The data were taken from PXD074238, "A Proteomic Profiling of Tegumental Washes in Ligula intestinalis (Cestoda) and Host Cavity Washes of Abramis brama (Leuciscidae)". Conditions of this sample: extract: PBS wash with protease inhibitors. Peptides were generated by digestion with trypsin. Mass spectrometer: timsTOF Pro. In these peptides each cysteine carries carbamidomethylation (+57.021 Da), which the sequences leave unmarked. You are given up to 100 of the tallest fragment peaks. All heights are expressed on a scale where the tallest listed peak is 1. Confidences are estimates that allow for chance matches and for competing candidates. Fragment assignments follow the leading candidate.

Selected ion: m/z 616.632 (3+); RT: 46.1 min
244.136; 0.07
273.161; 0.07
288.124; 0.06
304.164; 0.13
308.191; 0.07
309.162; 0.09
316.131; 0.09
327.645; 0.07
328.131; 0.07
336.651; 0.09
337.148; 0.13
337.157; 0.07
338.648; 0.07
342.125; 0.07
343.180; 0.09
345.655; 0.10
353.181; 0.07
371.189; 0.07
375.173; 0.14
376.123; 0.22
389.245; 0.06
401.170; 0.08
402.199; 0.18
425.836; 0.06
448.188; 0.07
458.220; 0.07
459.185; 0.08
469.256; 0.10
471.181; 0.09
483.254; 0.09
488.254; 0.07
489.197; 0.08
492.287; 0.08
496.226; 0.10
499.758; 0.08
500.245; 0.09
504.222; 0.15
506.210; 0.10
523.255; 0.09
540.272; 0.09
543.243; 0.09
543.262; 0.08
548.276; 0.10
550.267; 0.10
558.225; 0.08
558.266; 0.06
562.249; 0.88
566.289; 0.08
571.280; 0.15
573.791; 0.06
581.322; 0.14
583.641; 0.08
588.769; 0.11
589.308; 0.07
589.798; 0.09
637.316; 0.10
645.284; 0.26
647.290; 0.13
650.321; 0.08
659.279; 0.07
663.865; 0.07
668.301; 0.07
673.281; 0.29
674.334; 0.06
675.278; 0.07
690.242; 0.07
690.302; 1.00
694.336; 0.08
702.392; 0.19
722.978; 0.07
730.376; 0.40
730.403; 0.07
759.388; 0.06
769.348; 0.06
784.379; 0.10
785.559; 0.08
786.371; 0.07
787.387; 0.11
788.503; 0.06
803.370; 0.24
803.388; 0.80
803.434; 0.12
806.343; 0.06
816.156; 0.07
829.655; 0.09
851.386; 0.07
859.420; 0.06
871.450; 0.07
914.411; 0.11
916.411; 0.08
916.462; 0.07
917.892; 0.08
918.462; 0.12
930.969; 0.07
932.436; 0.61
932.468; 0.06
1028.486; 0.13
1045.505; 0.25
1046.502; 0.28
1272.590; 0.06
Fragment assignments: 690.30 -> y(5)+, 562.25 -> y(4)+, 803.39 -> y(6)+, 932.44 -> y(7)+, 730.38 -> b(6)+, 673.28 -> y(5)-NH3+, 1046.50 -> b(8)+ isotope, 1045.51 -> b(8)+, 702.39 -> a(6)+, 402.20 -> y(6)++, 571.28 -> b(9)-NH3++, 375.17 -> internal KDM, 337.15 -> y(5)-NH3++, 304.16 -> y(2)+, 1028.49 -> b(8)-NH3+, 914.41 -> y(7)-H2O+, 345.66 -> y(5)++, 336.65 -> y(5)-H2O++, 316.13 -> internal WE, 523.26 -> b(8)++, 488.25 -> b(4)+, 786.37 -> y(6)-NH3+, 916.46 -> b(7)+
Proposed peptides:
* IKDMELWELQEEER | confident, 99%
Modified residues: none; Calculated mass: 1846.8771 Da; Matched intensity: 48%; Bond coverage: 7 of 13; Precursor neutral mass: 1846.874 Da; Stretches of unproven order: I1-M4, E5-L6, E13-R14